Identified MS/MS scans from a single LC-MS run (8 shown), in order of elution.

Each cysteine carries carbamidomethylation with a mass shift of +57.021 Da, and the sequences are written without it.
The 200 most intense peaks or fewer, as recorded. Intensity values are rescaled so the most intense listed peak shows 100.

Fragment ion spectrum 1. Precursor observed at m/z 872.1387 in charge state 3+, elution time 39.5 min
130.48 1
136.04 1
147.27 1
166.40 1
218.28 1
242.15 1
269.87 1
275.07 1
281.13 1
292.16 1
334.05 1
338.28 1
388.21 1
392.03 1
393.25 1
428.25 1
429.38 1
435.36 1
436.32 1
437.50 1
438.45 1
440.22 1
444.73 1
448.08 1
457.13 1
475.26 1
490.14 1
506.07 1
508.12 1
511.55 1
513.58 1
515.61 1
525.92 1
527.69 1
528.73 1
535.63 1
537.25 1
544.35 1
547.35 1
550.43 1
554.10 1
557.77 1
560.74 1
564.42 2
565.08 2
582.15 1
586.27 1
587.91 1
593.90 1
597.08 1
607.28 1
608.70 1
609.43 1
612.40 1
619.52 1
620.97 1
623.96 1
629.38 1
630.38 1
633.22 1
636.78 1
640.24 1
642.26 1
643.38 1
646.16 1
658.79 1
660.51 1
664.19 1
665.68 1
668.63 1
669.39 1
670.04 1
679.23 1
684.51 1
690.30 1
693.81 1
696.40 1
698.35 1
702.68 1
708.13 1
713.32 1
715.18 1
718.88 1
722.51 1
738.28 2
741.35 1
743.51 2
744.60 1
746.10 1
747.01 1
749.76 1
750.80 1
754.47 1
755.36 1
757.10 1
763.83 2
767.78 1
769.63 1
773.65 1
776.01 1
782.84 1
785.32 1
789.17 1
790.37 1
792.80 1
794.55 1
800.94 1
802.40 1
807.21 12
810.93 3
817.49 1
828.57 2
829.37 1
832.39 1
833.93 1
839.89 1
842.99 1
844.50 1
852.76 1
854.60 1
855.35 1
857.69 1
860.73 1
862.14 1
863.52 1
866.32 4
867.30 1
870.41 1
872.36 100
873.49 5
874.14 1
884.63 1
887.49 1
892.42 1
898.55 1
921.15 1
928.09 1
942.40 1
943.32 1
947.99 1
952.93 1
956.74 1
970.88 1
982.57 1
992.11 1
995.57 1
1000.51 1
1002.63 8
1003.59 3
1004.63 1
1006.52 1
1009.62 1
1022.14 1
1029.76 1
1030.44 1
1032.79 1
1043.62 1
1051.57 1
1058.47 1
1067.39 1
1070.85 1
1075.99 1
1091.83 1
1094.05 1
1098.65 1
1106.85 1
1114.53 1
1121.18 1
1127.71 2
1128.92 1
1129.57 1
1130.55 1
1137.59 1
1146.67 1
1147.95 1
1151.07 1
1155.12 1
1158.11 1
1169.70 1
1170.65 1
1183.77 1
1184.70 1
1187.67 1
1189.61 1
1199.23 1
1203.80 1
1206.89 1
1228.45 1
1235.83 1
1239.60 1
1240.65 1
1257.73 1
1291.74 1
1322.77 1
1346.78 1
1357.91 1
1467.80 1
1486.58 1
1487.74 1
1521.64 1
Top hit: RMGAVVTATDVRPATKEQVESLGAK
Probability correct: 0.99
Elemental formula: C110H192N34O37S | Matched intensity: 15% | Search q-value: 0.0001 | Residues the ladder does not order: R1-T9, V11-R12, P13-A14, K16-V19, L22-K25
Matched peaks:
y5: 475.26
y11: 1189.61
y15²⁺: 807.21
b9: 887.49
b10: 1002.63
b12: 1257.73
b15²⁺: 763.83
b19²⁺: 1006.52
b20²⁺: 1070.85
b21²⁺: 1114.53
b12-NH3: 1240.65
prec-H2O³⁺: 866.32
b10 M+1: 1003.59

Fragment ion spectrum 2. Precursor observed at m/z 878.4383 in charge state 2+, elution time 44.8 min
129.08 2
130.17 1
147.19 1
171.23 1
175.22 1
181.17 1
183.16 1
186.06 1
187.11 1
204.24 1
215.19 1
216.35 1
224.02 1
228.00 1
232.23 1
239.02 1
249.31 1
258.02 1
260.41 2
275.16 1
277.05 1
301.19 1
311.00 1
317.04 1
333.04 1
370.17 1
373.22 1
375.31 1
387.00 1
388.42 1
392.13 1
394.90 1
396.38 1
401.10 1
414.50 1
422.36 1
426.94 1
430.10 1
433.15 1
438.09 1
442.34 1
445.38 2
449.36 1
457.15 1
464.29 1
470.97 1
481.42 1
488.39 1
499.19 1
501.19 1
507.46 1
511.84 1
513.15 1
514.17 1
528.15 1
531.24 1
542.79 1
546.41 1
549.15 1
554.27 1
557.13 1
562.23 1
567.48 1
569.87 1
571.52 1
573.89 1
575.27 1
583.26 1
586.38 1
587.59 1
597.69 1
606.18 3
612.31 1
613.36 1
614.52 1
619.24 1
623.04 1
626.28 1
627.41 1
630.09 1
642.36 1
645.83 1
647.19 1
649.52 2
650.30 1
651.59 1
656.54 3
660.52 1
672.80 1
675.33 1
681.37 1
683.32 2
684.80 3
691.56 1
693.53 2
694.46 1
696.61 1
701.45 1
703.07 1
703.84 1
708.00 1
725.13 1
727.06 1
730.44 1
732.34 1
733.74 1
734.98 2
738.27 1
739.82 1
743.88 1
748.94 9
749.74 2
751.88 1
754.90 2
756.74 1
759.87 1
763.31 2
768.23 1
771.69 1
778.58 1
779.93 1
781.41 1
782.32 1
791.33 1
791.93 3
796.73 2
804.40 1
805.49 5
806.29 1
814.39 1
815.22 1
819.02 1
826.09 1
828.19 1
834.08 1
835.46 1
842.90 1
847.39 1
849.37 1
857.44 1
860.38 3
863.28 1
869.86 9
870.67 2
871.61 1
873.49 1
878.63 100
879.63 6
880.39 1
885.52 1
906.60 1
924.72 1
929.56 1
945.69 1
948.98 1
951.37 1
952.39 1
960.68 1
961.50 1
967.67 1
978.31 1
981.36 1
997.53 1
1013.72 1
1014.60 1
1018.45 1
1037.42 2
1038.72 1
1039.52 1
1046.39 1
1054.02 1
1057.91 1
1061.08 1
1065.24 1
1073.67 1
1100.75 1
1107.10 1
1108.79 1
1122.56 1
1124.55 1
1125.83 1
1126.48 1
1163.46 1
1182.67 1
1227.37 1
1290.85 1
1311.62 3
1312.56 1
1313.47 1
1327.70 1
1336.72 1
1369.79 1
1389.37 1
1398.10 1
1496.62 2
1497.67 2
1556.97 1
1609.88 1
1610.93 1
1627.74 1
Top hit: (pyro)-QGFETHLRETEGQIK
Probability correct: 0.99
Elemental formula: C76H118N22O26 | Matched intensity: 15% | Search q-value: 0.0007 | Source protein: Ferritin-like domain-containing protein (BK022_08380, A0A1S1P6T4) | Residues the ladder does not order: Q1-T5, E11-G12
Matched peaks:
y1: 147.19
y2: 260.41
y3: 388.42
y6: 675.33
y7: 804.40
y8: 960.68
y9: 1073.67
y10²⁺: 606.18
b5: 546.41
b6: 683.32
b10: 1182.67
b13: 1496.62
b13²⁺: 748.94
b14: 1609.88
b14²⁺: 805.49
y1-H2O: 129.08
prec-H2O²⁺: 869.86
b13 M+1: 1497.67
b14 M+1: 1610.93

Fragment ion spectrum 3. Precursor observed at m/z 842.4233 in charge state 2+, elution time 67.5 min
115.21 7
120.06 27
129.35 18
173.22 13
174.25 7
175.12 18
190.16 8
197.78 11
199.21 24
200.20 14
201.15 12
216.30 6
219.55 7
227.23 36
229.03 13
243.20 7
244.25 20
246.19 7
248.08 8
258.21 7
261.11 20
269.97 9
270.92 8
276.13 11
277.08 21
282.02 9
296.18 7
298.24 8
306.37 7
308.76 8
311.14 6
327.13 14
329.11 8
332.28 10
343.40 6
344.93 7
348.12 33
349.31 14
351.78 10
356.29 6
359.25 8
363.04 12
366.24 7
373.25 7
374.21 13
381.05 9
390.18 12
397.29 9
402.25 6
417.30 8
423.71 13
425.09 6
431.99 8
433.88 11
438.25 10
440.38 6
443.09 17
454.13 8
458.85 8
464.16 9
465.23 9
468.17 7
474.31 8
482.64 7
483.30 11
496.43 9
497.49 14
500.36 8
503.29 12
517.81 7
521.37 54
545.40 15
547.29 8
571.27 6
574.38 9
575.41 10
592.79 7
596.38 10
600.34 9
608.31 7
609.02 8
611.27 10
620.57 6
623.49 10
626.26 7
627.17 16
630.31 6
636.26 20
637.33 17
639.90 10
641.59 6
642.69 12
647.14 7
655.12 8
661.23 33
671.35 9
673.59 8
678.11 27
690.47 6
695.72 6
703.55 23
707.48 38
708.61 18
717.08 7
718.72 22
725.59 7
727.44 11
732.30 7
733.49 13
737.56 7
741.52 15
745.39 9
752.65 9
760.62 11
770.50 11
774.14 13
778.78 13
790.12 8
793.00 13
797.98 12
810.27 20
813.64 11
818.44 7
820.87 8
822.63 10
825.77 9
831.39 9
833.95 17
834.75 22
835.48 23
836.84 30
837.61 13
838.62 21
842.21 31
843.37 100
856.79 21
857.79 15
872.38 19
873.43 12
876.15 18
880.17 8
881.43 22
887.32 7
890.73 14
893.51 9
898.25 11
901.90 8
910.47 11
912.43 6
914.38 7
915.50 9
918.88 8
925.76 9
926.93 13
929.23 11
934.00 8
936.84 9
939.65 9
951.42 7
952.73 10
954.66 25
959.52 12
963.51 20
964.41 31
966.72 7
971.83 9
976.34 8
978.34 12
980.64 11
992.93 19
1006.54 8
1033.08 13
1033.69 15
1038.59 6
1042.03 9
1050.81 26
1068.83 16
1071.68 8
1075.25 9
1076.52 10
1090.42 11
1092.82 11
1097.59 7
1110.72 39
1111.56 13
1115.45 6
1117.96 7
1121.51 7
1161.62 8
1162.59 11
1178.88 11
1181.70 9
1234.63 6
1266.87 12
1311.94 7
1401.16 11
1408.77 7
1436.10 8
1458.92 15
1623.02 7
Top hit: IIFEAFQQADGTTSR
Probability correct: 0.99
Elemental formula: C74H114N20O25 | Matched intensity: 16% | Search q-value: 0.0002 | Residues the ladder does not order: F3-E4, G11-S14
Matched peaks:
y1: 175.12
y5: 521.37
y6: 636.26
y7: 707.48
y8: 835.48
y9: 963.51
y10: 1110.72
y11: 1181.70
b2: 227.23
b5: 574.38
y8-NH3: 818.44
b3-H2O: 356.29
b6-H2O: 703.55
a2: 199.21
b4 or y5-H2O: 503.29
immonium F: 120.06
y7 M+1: 708.61
y10 M+1: 1111.56

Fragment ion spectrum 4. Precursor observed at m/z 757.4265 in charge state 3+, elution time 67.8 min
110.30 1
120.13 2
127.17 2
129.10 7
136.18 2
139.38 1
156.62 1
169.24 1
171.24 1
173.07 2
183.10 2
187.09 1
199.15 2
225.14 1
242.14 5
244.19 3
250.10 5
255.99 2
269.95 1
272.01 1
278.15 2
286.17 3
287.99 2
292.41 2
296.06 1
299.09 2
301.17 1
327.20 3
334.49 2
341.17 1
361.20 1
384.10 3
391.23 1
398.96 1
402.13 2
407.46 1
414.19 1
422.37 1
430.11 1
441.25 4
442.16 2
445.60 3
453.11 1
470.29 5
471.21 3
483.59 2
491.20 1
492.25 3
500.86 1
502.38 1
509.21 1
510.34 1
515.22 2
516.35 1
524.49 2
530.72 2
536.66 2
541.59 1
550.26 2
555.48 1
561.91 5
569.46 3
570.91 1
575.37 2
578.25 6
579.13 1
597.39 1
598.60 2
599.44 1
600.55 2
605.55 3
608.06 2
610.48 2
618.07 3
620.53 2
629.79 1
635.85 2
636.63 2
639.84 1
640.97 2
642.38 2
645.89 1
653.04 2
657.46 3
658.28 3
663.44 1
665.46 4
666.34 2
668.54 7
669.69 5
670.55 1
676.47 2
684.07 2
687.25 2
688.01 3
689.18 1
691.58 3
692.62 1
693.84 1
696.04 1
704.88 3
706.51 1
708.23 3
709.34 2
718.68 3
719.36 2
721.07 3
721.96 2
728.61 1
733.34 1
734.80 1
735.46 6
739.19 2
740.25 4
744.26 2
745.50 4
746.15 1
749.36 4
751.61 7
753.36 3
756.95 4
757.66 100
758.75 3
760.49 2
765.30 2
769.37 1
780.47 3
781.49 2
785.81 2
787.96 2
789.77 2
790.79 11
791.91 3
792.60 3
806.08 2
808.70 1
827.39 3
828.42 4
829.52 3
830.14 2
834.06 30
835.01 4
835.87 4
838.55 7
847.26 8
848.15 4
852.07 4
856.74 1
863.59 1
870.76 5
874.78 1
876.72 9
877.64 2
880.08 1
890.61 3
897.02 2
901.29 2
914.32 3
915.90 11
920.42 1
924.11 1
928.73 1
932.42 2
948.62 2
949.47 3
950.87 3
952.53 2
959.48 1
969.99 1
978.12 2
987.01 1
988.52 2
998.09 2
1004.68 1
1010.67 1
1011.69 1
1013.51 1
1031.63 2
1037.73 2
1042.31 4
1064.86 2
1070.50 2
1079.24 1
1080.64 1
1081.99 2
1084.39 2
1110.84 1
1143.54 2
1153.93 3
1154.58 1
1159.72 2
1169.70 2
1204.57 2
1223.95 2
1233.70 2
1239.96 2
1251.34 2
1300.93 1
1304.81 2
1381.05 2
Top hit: NYYHIGIAVGTDKGLVVPVVR
Probability correct: 0.99
Elemental formula: C105H168N28O28 | Matched intensity: 16% | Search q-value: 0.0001 | Residues the ladder does not order: N1-Y2, G6-A8, G10-K13, V19-R21
Matched peaks:
y4: 470.29
y5: 569.46
y6: 668.54
y8: 838.55
y16²⁺: 790.79
y17²⁺: 847.26
y18²⁺: 915.90
b2: 278.15
b3: 441.25
b4: 578.25
b8: 932.42
b9: 1031.63
b14²⁺: 745.50
b18²⁺: 949.47
a2: 250.10
prec-H2O³⁺: 751.61
immonium Y: 136.18
b3 M+1: 442.16
b4 M+1: 579.13

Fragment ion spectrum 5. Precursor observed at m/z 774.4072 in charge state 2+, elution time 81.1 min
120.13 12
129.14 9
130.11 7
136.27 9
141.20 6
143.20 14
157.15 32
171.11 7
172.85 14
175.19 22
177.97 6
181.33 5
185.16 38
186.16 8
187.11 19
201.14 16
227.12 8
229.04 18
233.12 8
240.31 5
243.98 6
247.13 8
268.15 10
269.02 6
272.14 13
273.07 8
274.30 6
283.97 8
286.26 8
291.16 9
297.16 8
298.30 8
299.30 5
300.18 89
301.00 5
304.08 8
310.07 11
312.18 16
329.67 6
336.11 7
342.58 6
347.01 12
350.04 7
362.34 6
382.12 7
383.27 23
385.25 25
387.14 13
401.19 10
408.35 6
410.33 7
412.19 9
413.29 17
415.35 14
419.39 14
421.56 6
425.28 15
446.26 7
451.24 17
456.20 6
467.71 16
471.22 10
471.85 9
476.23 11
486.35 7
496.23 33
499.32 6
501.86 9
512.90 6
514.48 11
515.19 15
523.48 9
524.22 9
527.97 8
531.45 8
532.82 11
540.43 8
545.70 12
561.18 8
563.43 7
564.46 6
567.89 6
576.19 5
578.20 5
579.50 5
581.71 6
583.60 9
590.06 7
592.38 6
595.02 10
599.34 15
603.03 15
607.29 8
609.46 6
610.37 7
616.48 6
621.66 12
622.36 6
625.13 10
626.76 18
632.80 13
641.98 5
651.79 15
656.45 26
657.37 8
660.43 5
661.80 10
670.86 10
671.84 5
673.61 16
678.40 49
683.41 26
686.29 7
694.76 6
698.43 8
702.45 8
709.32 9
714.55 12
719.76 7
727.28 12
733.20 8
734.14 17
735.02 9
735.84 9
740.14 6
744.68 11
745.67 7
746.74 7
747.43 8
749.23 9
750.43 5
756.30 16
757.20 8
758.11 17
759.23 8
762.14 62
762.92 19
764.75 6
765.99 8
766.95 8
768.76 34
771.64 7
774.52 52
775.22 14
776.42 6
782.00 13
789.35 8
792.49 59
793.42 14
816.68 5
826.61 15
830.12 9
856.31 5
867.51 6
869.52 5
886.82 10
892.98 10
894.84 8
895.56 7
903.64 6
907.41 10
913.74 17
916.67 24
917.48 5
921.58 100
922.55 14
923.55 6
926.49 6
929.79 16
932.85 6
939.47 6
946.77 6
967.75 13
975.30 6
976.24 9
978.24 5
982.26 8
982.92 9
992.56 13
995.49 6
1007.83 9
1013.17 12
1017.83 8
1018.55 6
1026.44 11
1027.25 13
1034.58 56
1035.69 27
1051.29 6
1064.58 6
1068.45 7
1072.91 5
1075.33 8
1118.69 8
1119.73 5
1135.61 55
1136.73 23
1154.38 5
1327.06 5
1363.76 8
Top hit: ALDLTLENGGLFER
Probability correct: 0.99
Elemental formula: C68H110N18O23 | Matched intensity: 30% | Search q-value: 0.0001 | Residues the ladder does not order: A1-L2, G9-L11
Matched peaks:
y1: 175.19
y2: 304.08
y3: 451.24
y6: 678.40
y7: 792.49
y8: 921.58
y9: 1034.58
y10: 1135.61
y12: 1363.76
b2: 185.16
b3: 300.18
b4: 413.29
b5: 514.48
y6-H2O: 660.43
b5-H2O: 496.23
b6-H2O: 609.46
a2: 157.15
a3: 272.14
a4: 385.25
a5: 486.35
immonium F: 120.13
y7 M+1: 793.42
y8 M+1: 922.55
y9 M+1: 1035.69
y10 M+1: 1136.73

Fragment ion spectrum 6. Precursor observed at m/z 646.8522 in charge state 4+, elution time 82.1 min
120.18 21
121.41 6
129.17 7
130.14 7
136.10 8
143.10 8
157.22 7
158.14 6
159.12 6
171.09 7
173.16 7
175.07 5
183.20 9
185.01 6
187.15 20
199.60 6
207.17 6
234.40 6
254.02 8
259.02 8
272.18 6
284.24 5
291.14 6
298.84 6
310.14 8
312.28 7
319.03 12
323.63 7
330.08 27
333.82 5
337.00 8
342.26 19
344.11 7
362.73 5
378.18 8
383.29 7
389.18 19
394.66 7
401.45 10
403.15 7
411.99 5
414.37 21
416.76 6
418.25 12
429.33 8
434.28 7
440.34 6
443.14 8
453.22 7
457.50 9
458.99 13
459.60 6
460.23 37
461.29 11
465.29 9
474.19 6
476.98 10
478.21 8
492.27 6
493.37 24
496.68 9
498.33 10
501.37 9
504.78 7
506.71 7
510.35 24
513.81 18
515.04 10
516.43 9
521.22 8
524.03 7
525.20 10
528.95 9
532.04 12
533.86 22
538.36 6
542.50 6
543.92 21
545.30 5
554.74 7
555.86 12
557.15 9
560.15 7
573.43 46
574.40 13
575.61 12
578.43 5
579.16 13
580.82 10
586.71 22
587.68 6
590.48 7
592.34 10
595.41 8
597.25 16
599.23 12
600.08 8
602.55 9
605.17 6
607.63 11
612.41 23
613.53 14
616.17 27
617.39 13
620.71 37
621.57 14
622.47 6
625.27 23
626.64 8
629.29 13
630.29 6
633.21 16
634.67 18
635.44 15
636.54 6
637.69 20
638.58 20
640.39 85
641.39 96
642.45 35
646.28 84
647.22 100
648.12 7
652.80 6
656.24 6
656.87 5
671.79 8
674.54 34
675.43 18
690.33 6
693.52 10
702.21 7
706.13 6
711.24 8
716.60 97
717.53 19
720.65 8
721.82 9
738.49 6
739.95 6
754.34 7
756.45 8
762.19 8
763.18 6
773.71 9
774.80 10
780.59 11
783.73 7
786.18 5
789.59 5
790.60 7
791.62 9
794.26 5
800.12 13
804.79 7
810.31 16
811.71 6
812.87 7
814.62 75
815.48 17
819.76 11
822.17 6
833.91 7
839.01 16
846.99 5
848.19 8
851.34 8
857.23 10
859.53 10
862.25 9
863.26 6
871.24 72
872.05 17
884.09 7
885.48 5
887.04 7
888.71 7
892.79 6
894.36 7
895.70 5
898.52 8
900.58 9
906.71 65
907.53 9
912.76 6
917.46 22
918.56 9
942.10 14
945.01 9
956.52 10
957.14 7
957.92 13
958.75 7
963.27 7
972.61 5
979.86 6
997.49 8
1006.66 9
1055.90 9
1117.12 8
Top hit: TREQASEDPFRNPVLAVTLAITR
Probability correct: 0.99
Elemental formula: C112H186N34O36 | Matched intensity: 21% | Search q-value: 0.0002 | Residues the ladder does not order: T1-D8, P9-R11, P13-V14, I21-R23
Matched peaks:
y3: 389.18
y4: 460.23
y5: 573.43
y6: 674.54
y7: 773.71
y12²⁺: 634.67
b8: 917.46
b12²⁺: 716.60
b14²⁺: 814.62
b15²⁺: 871.24
b16²⁺: 906.71
b18²⁺: 1006.66
immonium F: 120.18
y4 M+1: 461.29
y5 M+1: 574.40
y6 M+1: 675.43
b8 M+1: 918.56

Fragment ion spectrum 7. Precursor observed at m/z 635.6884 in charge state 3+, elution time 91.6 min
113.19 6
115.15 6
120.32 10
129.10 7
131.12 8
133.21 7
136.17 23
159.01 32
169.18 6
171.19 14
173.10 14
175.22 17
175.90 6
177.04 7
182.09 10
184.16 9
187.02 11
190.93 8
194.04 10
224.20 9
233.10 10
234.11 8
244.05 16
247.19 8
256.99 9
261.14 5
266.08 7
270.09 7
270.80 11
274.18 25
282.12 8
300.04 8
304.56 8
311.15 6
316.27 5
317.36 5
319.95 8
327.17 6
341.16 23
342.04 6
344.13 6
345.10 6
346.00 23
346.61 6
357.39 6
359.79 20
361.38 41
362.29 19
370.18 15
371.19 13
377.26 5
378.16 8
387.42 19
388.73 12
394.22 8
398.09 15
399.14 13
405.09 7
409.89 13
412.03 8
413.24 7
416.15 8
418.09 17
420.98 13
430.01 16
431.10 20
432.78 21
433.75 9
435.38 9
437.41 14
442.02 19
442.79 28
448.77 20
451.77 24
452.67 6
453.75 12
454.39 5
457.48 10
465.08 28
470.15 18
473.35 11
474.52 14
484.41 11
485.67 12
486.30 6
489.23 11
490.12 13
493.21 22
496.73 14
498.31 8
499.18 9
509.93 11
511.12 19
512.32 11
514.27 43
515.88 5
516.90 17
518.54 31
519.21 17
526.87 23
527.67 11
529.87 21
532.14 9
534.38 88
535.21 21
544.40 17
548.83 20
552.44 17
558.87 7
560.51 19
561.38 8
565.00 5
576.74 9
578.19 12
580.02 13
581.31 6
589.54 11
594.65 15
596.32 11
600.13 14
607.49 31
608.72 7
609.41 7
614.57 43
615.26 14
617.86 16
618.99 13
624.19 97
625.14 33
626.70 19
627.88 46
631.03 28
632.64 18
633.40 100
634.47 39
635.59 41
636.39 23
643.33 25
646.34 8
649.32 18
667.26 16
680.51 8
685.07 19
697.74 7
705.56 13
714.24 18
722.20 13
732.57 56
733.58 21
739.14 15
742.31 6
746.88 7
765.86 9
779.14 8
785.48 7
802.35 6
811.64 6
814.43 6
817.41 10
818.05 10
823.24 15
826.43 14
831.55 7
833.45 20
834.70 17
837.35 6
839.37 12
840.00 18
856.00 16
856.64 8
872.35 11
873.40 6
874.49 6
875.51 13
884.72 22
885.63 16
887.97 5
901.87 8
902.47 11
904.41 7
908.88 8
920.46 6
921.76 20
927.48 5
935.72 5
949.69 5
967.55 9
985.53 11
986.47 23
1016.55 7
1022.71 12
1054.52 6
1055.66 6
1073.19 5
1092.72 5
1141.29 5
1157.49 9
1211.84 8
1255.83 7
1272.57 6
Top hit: LPNEGLPYTSTVVFLVR
Probability correct: 0.99
Elemental formula: C89H141N21O25 | Matched intensity: 24% | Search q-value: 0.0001 | Residues the ladder does not order: L1-L6, F14-L15, V16-R17
Matched peaks:
y2: 274.18
y4: 534.38
y5: 633.40
y6: 732.57
y7: 833.45
y8: 920.46
b6: 624.19
b7²⁺: 361.38
b8²⁺: 442.79
b9: 985.53
b12: 1272.57
b10-H2O: 1054.52
b12-H2O²⁺: 627.88
b5-H2O or b9²⁺: 493.21
immonium Y: 136.17
y4 M+1: 535.21
b6 M+1: 625.14
y5 M+1: 634.47
y6 M+1: 733.58

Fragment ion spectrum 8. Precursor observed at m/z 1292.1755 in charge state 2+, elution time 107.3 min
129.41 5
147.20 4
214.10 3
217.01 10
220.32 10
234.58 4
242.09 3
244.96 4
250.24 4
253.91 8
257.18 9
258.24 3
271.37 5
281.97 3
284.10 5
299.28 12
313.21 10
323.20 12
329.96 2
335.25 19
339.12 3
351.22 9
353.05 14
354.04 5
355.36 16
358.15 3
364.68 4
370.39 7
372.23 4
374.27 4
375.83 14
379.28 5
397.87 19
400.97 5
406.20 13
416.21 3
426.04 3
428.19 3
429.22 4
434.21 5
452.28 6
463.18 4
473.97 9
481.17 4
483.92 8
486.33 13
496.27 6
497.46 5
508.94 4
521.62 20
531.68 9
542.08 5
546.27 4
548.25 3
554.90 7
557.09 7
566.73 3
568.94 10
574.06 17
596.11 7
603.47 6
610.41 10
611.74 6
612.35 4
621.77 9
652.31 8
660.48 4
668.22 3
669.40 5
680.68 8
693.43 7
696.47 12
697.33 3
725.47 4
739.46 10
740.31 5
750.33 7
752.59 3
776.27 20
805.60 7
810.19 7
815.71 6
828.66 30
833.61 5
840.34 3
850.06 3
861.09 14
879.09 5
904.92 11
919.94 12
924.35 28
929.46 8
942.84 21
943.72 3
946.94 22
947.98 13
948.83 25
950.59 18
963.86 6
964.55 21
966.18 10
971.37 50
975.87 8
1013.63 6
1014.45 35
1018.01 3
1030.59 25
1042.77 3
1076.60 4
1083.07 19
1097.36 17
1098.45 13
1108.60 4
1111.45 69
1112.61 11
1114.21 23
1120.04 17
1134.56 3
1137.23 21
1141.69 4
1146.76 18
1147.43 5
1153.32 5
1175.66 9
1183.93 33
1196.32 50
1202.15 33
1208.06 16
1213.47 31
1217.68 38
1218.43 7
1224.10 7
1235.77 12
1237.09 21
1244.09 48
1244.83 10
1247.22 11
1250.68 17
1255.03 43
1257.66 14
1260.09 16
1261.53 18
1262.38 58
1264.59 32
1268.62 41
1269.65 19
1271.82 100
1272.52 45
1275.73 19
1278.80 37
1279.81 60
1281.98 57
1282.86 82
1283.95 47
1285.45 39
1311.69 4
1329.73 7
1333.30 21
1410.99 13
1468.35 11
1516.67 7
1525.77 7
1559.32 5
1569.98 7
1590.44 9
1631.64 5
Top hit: GGAIVNVGSIASDLAFPFQGLYATSK
Probability correct: 0.90
Elemental formula: C118H183N29O36 | Matched intensity: 12% | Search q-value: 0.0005 | Residues the ladder does not order: G1-I4, V5-G8, S9-D13, A15-F16, F18-Q19, G20-Y22, T24-S25
Matched peaks:
y1: 147.20
y3: 335.25
y4: 406.20
y7: 739.46
y9: 1014.45
y10: 1111.45
y12: 1329.73
b4: 299.28
b8: 668.22
b13: 1141.69
y2-NH3: 217.01
y12-H2O: 1311.69
prec-H2O²⁺: 1282.86
y7 M+1: 740.31
y10 M+1: 1112.61

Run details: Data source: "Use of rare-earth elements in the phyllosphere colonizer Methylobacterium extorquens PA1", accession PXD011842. Source species: Methylorubrum extorquens PA1. Conditions of this sample: strain: PA1; material: bacterial cells; setting: in planta (Arabidopsis thaliana phyllosphere). Cleavage enzyme: trypsin. How were the spectra acquired? On Orbitrap Fusion, using HCD. Fragment masses are of low resolution, good to about 0.5 m/z.